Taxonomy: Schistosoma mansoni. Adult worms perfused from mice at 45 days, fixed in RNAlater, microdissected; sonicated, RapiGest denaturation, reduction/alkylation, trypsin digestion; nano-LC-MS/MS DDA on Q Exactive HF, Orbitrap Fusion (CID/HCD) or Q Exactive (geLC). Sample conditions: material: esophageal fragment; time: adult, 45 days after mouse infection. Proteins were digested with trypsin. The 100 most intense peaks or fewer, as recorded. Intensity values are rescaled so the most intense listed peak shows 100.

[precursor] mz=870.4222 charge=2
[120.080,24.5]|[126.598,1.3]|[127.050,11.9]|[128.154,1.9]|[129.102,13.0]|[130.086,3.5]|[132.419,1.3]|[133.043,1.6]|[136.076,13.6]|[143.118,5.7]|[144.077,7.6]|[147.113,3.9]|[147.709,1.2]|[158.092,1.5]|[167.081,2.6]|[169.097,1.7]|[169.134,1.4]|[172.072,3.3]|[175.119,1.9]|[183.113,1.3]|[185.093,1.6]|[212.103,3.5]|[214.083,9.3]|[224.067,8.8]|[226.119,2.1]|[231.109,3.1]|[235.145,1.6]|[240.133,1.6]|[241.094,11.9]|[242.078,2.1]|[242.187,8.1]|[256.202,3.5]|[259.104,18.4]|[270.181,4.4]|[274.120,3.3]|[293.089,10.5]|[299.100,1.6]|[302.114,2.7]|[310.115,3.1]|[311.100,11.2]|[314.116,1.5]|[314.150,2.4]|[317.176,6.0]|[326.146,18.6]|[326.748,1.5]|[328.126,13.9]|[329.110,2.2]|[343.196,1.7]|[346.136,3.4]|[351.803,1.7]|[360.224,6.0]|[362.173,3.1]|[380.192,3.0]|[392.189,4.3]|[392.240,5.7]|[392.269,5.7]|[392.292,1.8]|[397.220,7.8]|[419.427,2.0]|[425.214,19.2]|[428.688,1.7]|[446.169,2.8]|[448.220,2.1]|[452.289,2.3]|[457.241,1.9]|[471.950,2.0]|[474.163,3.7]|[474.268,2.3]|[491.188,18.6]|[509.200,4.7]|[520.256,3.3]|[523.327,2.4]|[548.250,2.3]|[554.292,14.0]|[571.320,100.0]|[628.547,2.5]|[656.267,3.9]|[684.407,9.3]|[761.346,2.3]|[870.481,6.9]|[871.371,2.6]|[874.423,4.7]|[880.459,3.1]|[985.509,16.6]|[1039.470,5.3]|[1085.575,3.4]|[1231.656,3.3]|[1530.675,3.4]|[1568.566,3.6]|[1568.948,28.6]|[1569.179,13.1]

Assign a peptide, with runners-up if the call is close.
(+57.02)-NSSYFVDWIPNNVK
Confidence in the match: 90%

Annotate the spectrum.
120.08  immonium F
129.10  y1-H2O
130.09  y1-NH3
136.08  immonium Y
144.08  a1
147.11  y1
172.07  b1
212.10  int(PN)
231.11  a2
241.09  b2-H2O
242.08  b2-NH3
259.10  b2
274.12  int(DW-CO)
302.11  int(DW)
326.15  int(PNN)
328.13  b3-H2O
329.11  b3-NH3
343.20  y3-NH3
346.14  b3
360.22  y3
362.17  int(FVD)
425.21  int(PNNV)
457.24  y4-NH3
474.27  y4
491.19  b4-H2O
509.20  b4
548.25  int(FVDW)
554.29  y5-NH3
571.32  y5
656.27  b5
684.41  y6
985.51  y8
1231.66  y10